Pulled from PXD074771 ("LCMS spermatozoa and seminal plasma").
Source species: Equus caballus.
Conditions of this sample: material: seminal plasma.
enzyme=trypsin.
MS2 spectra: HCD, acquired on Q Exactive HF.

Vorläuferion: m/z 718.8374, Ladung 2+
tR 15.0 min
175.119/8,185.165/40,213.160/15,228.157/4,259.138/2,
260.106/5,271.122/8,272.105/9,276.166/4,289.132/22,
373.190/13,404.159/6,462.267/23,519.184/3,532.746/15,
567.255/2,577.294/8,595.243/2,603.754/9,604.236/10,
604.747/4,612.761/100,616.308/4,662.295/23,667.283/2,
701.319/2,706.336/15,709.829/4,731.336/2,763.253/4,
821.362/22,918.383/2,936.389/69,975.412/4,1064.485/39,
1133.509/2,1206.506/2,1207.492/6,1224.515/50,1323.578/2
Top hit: LVC[Carbamidomethyl]KDDEDSVTR (0.99)
Modified residues: carbamidomethylation on C3
Theoretical neutral mass: 1435.6613 Da
Backbone bonds with an ion: 10 of 11
Residues the ladder does not order: S9-V10
Peak annotations:
- 175.119: y1
- 276.166: y2
- 462.267: y4
- 577.294: y5
- 706.336: y6
- 821.362: y7
- 936.389: y8
- 1064.485: y9
- 532.746: y9^2
- 1224.515: y10
- 612.761: y10^2
- 1323.578: y11
- 662.295: y11^2
- 213.160: b2
- 373.190: b3
- 616.308: b5
- 731.336: b6
- 975.412: b8
- 259.138: y2-NH3
- 918.383: y8-H2O
- 1206.506: y10-H2O
- 1207.492: y10-NH3
- 603.754: y10-H2O^2
- 185.165: a2
- 709.829: precursor-H2O^2
- 260.106: VC[Carbamidomethyl] internal
- 289.132: C[Carbamidomethyl]K internal
- 404.159: C[Carbamidomethyl]KD internal
- 519.184: C[Carbamidomethyl]KDD internal